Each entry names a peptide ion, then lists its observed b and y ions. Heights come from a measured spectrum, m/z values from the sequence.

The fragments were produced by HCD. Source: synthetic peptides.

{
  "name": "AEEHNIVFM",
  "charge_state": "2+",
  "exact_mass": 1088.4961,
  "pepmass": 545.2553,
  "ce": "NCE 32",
  "peakList": [[150.058, 63, "y(1)"], [201.087, 4, "b(2)"], [291.119, 1, "b(5) 2+"], [297.127, 72, "y(2)"], [330.130, 1, "b(3)"], [347.661, 3, "b(6) 2+"], [467.188, 16, "b(4)"], [581.231, 70, "b(5)"], [694.315, 100, "b(6)"], [793.384, 60, "b(7)"], [940.452, 7, "b(8)"]]
}

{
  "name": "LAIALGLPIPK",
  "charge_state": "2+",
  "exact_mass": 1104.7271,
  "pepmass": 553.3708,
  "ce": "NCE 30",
  "peakList": [[147.113, 6, "y(1)"], [185.128, 74, "b(2)"], [244.166, 60, "y(2)"], [298.213, 43, "b(3)"], [369.250, 57, "b(4)"], [454.302, 35, "y(4)"], [461.310, 6, "y(9) 2+"], [539.355, 9, "b(6)"], [567.386, 9, "y(5)"], [624.408, 90, "y(6)"], [652.439, 6, "b(7)"], [737.492, 76, "y(7)"], [749.492, 5, "b(8)"], [808.529, 100, "y(8)"], [921.613, 32, "y(9)"], [992.650, 12, "y(10)"]]
}

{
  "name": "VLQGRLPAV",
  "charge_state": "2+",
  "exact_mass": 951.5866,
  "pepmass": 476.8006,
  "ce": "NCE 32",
  "peakList": [[118.086, 5, "y(1)"], [189.123, 1, "y(2)"], [213.160, 12, "b(2)"], [277.674, 1, "b(5) 2+"], [286.176, 9, "y(3)"], [334.216, 1, "b(6) 2+"], [341.218, 1, "b(3)"], [370.724, 3, "y(7) 2+"], [382.742, 1, "b(7) 2+"], [398.240, 1, "b(4)"], [399.260, 2, "y(4)"], [418.261, 1, "b(8) 2+"], [427.266, 5, "y(8) 2+"], [554.341, 6, "b(5)"], [555.361, 3, "y(5)"], [612.383, 47, "y(6)"], [667.425, 6, "b(6)"], [740.441, 100, "y(7)"], [835.515, 4, "b(8)"], [853.525, 14, "y(8)"]]
}

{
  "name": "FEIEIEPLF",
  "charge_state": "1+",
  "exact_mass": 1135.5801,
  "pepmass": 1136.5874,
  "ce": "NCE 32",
  "peakList": [[166.086, 12, "y(1)"], [277.118, 95, "b(2)"], [279.170, 22, "y(2)"], [376.223, 28, "y(3)"], [390.202, 43, "b(3)"], [519.245, 47, "b(4)"], [971.508, 19, "b(8)"], [989.519, 100, "y(8)"]]
}